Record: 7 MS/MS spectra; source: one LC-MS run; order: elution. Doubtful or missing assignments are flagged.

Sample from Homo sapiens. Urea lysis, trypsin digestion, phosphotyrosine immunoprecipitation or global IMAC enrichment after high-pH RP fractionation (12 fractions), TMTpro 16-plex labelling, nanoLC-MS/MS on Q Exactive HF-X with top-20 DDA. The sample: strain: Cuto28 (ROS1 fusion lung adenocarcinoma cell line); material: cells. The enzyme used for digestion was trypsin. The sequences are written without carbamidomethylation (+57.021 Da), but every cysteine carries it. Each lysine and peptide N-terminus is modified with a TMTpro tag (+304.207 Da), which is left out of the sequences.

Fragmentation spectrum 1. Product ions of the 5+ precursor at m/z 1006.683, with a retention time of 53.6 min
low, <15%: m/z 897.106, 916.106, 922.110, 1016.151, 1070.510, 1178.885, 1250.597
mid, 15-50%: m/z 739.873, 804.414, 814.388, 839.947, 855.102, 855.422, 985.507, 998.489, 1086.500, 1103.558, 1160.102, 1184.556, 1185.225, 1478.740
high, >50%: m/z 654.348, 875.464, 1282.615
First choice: no confident match

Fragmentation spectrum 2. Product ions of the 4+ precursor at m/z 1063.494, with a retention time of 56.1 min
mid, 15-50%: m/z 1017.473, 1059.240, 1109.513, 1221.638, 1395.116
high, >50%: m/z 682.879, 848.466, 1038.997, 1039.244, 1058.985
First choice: LATEEPPPRS(ph)PPESESEPY(ph)TFSHPNNGDVSSK
Estimated probability: 45%
Competing matches: LATEEPPPRS(ph)PPESESEPYTFS(ph)HPNNGDVSSK (5%); another sequence or form (50%)
Localization is not certain.
Fragment matches, taking the likeliest candidate: [(682.879, "b10-H3PO4²⁺"), (848.466, "b5"), (1017.473, "y15²⁺"), (1038.997, "precursor-H3PO4⁴⁺"), (1039.244, "precursor-H3PO4⁴⁺ 13C"), (1058.985, "precursor-H2O⁴⁺"), (1059.240, "precursor-NH3⁴⁺"), (1109.513, "b17²⁺"), (1221.638, "y9"), (1395.116, "y22²⁺")]

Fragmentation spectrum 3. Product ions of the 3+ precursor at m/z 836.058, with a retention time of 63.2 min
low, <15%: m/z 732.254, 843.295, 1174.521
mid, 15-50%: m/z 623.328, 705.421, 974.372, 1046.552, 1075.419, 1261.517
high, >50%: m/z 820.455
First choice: LVGMDPEQASVTNQNEY(ph)AR
Estimated probability: 90%
Competing matches: none found
Theoretical neutral mass: 2505.1532 Da
Backbone bonds with an ion: 5 of 18
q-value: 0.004
Fragment matches: [(820.455, "b5"), (843.295, "y6-NH3"), (974.372, "y7"), (1046.552, "b7"), (1075.419, "y8"), (1261.517, "y10")]

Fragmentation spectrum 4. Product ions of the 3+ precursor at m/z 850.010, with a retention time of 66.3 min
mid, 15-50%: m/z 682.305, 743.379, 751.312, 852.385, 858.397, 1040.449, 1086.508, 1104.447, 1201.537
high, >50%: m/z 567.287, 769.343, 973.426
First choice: SMGYDDLDY(ph)GMM(ox)SDYGTAR
Estimated probability: 60%
Competing matches: SMGYDDLDY(ph)GM(ox)MSDYGTAR (40%)
Localization is not certain.
Fragment matches, taking the likeliest candidate: [(567.287, "y5"), (682.305, "y6"), (743.379, "b4"), (769.343, "y7"), (852.385, "y8-CH4SO"), (858.397, "b5"), (973.426, "b6"), (1040.449, "y10-CH4SO"), (1086.508, "b7"), (1104.447, "y10"), (1201.537, "b8")]

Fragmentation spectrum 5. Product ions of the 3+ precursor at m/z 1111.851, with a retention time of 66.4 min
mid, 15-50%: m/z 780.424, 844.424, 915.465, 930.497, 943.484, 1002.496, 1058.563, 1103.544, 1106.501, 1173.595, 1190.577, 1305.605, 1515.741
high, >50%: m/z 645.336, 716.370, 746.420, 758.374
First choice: IAPCPSQDS(ph)LYSDPLDSTSAQAGEGVQR
Estimated probability: 50%
Competing matches: IAPCPSQDSLY(ph)SDPLDSTSAQAGEGVQR (20%); IAPCPSQDSLYS(ph)DPLDSTSAQAGEGVQR (15%)
Localization is not certain.
Fragment matches, taking the likeliest candidate: [(645.336, "y6"), (716.370, "y7"), (746.420, "b4"), (758.374, "y15²⁺"), (844.424, "y8"), (915.465, "y9"), (930.497, "b6"), (1002.496, "y10"), (1058.563, "b7"), (1103.544, "y11"), (1173.595, "b8"), (1190.577, "y12"), (1305.605, "y13"), (1515.741, "y15")]

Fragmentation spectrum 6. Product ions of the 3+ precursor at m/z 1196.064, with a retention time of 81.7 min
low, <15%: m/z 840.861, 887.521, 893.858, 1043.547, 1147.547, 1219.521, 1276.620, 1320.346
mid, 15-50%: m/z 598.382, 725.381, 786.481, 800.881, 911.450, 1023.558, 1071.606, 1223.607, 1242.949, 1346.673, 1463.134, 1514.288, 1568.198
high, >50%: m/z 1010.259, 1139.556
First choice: not identified

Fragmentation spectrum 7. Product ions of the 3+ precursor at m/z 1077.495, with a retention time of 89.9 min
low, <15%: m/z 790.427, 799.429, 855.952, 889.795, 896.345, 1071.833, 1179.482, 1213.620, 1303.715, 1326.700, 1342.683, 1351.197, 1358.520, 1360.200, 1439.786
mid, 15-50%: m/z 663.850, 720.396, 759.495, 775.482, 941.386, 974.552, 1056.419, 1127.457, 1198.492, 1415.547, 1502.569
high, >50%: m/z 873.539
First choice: VIEINPY(ph)LLGTMSGCAADCQYWER
Estimated probability: 99%
Competing matches: none found
Theoretical neutral mass: 3229.4608 Da
Backbone bonds with an ion: 12 of 23
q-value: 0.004
Fragment matches: [(759.495, "b4"), (873.539, "b5"), (896.345, "y15²⁺"), (941.386, "y6"), (1056.419, "y7"), (1071.833, "precursor-NH3³⁺"), (1127.457, "y8"), (1179.482, "y19²⁺"), (1198.492, "y9"), (1213.620, "b7"), (1326.700, "b8"), (1358.520, "y10"), (1415.547, "y11"), (1439.786, "b9"), (1502.569, "y12")]